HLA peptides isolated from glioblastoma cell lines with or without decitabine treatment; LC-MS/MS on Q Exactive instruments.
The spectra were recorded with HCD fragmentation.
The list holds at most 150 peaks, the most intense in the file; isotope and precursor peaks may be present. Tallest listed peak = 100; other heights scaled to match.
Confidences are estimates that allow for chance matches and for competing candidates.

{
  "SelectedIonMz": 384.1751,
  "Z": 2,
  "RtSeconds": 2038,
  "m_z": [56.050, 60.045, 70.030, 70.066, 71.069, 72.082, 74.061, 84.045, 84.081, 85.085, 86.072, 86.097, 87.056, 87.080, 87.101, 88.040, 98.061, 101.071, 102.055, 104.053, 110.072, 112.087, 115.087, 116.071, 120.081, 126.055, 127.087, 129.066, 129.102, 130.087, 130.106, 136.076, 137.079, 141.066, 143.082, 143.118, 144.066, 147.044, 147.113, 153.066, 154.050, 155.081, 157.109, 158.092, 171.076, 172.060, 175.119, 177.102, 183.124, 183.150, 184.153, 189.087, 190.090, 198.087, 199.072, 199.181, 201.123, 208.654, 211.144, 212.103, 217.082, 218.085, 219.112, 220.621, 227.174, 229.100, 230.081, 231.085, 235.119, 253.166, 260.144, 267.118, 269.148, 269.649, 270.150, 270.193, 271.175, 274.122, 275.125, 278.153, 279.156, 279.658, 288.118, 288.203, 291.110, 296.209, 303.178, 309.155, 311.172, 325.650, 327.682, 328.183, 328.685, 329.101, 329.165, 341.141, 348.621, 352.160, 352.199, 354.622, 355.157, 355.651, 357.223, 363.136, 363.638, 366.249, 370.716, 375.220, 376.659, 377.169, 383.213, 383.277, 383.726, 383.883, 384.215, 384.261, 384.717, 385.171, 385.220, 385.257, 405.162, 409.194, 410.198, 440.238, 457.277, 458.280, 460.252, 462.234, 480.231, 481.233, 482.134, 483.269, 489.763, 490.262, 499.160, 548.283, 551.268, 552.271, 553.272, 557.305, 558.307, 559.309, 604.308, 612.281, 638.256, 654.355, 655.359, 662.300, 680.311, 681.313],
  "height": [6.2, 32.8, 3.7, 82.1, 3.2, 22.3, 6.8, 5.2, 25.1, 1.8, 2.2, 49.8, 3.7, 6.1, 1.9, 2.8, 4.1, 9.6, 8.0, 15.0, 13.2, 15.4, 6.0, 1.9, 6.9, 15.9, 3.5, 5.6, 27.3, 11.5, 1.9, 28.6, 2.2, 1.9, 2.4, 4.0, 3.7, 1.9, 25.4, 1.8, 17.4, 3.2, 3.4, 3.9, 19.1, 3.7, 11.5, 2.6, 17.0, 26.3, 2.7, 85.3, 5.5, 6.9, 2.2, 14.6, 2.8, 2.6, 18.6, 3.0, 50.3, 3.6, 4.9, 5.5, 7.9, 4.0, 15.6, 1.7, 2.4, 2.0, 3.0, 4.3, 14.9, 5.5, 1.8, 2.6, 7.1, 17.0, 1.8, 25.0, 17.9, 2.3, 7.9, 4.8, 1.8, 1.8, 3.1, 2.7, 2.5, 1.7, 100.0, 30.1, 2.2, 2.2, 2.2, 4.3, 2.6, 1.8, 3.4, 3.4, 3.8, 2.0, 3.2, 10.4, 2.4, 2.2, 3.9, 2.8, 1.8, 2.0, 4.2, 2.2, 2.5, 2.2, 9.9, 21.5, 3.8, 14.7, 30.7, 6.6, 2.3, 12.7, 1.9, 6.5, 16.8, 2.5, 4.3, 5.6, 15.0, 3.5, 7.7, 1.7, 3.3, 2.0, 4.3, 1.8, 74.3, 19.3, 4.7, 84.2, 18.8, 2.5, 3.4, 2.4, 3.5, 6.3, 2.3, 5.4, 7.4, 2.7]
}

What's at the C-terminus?
K, lysine.

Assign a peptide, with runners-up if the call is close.
SEAAMMK - almost certain, 99%

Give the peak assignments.
189.09  a2+
551.27  y5+
217.08  b2+
60.05  a1+
129.10  y1-H2O+
147.11  y1+
84.08  K-NH3 immonium
278.15  y2+
552.27  y5+ iso1
274.12  internal-AAM
104.05  M immonium
480.23  y4+
409.19  y3+
130.09  y1-NH3+
102.06  E immonium
288.12  b3+
680.31  y6+
190.09  a2+ iso1
662.30  y6-H2O+
84.05  E-H2O immonium
553.27  y5+ iso2
218.09  b2+ iso1
481.23  y4+ iso1
260.14  y2-H2O+
681.31  y6+ iso1
405.16  internal-AAMM
199.07  b2-H2O+
130.11  y1-H2O+ iso1
410.20  y3+ iso1
275.13  internal-AAM iso1
85.09  K-NH3 immonium iso1

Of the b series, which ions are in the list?
b2 and b3.

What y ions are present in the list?
y1, y2, y3, y4, y5 and y6.